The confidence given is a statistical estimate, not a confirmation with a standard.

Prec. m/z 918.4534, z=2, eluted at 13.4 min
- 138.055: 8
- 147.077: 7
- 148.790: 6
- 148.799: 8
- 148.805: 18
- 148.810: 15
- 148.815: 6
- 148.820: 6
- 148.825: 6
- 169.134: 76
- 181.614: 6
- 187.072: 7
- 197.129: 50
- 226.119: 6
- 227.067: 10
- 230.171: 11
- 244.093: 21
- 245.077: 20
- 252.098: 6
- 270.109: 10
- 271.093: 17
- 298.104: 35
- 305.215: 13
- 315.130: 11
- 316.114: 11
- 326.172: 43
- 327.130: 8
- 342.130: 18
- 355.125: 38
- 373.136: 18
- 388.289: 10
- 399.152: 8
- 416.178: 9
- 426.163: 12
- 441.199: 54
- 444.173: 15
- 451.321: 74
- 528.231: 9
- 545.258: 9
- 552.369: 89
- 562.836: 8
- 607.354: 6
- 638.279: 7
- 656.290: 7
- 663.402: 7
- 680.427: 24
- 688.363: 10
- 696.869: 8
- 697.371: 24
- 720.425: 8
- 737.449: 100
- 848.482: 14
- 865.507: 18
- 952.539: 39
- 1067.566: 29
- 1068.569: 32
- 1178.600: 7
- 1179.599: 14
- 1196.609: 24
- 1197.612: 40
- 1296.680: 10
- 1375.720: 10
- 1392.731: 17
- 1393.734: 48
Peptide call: EDAGAPVEDSQGQTK[+304.2071], secure
PTMs: a TMTpro tag on K15
Elemental formula: C69[13C]7H123N19[15N]2O31
Mass error: +2.9 ppm
Cleavages seen: 12 of 14
Order not shown by the fragments: E1-D2, P6-V7
Peak assignments:
| m/z | ion |
|---|---|
| 169.13 | int(PV-CO) |
| 187.07 | int(DA) |
| 197.13 | int(PV) |
| 226.12 | int(GAP) |
| 227.07 | b2-H2O |
| 244.09 | int(DAG) |
| 245.08 | b2 |
| 298.10 | b3-H2O |
| 305.22 | tag ion |
| 315.13 | int(DAGA) |
| 316.11 | b3 |
| 326.17 | int(PVE) |
| 355.13 | b4-H2O |
| 373.14 | b4 |
| 416.18 | a5 |
| 426.16 | b5-H2O |
| 441.20 | int(PVED) |
| 444.17 | b5 |
| 451.32 | y1 |
| 528.23 | int(PVEDS) |
| 552.37 | y2 |
| 656.29 | int(PVEDSQ) |
| 663.40 | y3-NH3 |
| 680.43 | y3 |
| 696.87 | y10^2 |
| 720.43 | y4-NH3 |
| 737.45 | y4 |
| 848.48 | y5-NH3 |
| 865.51 | y5 |
| 952.54 | y6 |
| 1067.57 | y7 |
| 1068.57 | y7 isotope |
| 1178.60 | y8-H2O |
| 1196.61 | y8 |
| 1392.73 | y10 |

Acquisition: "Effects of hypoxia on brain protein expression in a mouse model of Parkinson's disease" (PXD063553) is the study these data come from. Sampled organism(s): Mus musculus. The sample: strain: C57BL/6J; material: substantia nigra; extract: phosphopeptide enrichment (Fe-NTA); method: TMTpro multiplex, Orbitrap LC-MS/MS; mixed conditions: alpha-synuclein monomer or preformed fibril injection, normoxia (21% oxygen) or hypoxia (11% oxygen). Peptides were generated by digestion with trypsin. How were the ions fragmented? By HCD.